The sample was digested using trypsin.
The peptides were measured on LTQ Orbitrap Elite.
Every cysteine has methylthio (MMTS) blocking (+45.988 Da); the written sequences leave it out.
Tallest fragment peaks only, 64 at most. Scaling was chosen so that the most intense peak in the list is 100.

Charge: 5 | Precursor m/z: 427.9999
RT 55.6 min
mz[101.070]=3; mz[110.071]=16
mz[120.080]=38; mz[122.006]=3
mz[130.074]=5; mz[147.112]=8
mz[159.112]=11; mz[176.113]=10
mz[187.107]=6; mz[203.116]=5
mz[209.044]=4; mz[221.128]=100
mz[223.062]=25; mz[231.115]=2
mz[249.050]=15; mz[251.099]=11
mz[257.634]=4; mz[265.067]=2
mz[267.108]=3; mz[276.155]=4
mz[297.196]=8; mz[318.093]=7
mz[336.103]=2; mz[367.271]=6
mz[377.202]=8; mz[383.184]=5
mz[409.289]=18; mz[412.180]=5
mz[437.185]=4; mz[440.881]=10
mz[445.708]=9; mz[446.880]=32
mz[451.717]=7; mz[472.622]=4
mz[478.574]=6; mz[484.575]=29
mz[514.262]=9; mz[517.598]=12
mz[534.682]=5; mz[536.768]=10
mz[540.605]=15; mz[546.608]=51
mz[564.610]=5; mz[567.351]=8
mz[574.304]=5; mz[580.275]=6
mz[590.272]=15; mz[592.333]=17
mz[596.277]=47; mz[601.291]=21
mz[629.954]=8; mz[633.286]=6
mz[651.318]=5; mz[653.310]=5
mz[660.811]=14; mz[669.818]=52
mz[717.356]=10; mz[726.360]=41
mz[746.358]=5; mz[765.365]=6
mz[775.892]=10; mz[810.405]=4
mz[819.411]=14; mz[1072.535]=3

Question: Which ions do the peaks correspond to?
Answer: 147.112 y1; 276.155 y2; 377.202 y3; 514.262 y4; 257.634 y4²⁺; 651.318 y5; 765.365 y6; 383.184 y6²⁺; 451.717 y7²⁺; 1072.535 y9; 536.768 y9²⁺; 601.291 y10²⁺; 669.818 y11²⁺; 446.880 y11³⁺; 726.360 y12²⁺; 484.575 y12³⁺; 775.892 y13²⁺; 517.598 y13³⁺; 819.411 y14²⁺; 546.608 y14³⁺; 596.277 y15³⁺; 629.954 y16³⁺; 660.811 y11-H2O²⁺; 717.356 y12-H2O²⁺; 810.405 y14-H2O²⁺; 231.115 b2-H2O; 221.128 a2; 159.112 int. SV-CO; 187.107 int. SV; 267.108 int. HE; 318.093 int. CSV-H2O; 336.103 int. CSV; 110.071 H immonium; 120.080 F immonium

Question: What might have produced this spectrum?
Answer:
  TFTCSVLHEGLHNHHTEK (confidence 99%)